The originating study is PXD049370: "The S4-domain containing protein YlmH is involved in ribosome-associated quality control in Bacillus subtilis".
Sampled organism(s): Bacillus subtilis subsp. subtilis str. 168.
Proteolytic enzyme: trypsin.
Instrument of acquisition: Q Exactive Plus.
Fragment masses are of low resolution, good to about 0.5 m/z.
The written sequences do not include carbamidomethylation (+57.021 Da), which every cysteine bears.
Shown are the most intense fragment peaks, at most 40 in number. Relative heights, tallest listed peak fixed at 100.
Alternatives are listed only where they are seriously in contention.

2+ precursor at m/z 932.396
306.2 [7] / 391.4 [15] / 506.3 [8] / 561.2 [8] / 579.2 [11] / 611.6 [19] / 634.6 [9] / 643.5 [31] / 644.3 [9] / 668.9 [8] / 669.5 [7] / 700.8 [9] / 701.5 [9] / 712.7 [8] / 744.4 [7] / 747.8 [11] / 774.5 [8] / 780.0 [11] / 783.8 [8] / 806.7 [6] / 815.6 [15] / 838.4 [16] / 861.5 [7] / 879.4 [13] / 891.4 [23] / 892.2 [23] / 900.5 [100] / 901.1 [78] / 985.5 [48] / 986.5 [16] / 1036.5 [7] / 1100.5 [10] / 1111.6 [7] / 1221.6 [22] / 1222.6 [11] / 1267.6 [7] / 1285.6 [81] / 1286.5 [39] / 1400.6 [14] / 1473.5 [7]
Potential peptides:
1. SFAASN(deam)GQDFGM(ox)KDTDR, probability 0.99
Modified residues: deamidation on N6 and oxidation on M12
Theoretical neutral mass: 1862.7741 Da
Matched intensity: 51%
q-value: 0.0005
Source protein: DNA topoisomerase 4 subunit A (parC, Q45066)
Residues: 522-538
Observed mass: 1862.777 Da
Ions assigned: 306.2: b3, 391.4: y3, 506.3: y4, 561.2: b6-H2O, 579.2: b6, 643.5: y11++, 700.8: y12++, 744.4: y13++, 780.0: y14++, 815.6: y15++, 838.4: y7, 861.5: b9-H2O, 879.4: b9, 985.5: y8, 986.5: y8 M+1, 1100.5: y9, 1267.6: y11-H2O, 1285.6: y11, 1286.5: y11 M+1, 1400.6: y12, 1473.5: b14